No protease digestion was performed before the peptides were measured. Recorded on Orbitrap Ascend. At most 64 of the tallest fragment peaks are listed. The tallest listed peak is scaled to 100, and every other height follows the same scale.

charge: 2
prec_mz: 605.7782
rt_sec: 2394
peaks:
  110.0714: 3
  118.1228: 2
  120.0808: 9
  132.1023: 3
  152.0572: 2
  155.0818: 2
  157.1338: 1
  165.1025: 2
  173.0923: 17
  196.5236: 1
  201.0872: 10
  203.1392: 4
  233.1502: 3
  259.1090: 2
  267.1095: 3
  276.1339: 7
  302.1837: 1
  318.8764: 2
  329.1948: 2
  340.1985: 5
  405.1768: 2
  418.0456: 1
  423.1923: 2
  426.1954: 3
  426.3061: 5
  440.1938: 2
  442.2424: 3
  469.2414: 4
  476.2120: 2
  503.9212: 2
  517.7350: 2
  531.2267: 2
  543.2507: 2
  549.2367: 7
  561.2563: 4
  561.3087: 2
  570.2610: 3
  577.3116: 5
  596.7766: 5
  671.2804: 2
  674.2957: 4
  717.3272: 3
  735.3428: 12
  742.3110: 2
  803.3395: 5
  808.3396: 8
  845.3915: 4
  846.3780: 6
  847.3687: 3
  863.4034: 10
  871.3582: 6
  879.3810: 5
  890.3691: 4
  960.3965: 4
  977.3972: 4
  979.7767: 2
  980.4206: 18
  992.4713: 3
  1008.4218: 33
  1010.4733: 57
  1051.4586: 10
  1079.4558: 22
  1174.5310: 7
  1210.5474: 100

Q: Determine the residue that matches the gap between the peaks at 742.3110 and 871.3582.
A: Spacing 129.0472 -> glutamate (E), residue mass 129.0426.

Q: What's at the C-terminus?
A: Leucine or isoleucine, L/I.

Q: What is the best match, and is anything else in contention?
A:
* AEFQEHEHAL, 99%

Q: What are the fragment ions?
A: 1210.5474 -> precursor, 1010.4733 -> y8, 1008.4218 -> b8, 1079.4558 -> b9, 980.4206 -> a8, 173.0923 -> a2, 735.3428 -> y6, 1051.4586 -> a9, 201.0872 -> b2, 863.4034 -> y7, 120.0808 -> F immonium, 276.1339 -> int(FQ), 871.3582 -> b7, 846.3780 -> y7-NH3, 596.7766 -> precursor-H2O^2, 340.1985 -> y3, 561.2563 -> y9-H2O^2, 845.3915 -> y7-H2O, 203.1392 -> y2, 469.2414 -> y4, 110.0714 -> H immonium, 267.1095 -> int(EH), 570.2610 -> y9^2, 717.3272 -> y6-H2O, 132.1023 -> y1, 531.2267 -> b9-H2O^2, 742.3110 -> b6, 476.2120 -> b4, 405.1768 -> int(EFQ)

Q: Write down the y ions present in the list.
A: y1, y2, y3, y4, y6, y7, y8 and y9.

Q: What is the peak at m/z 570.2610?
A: For m/z 570.2610, the assignment is y9^2: the last 9 residues (EFQEHEHAL), charge 2+.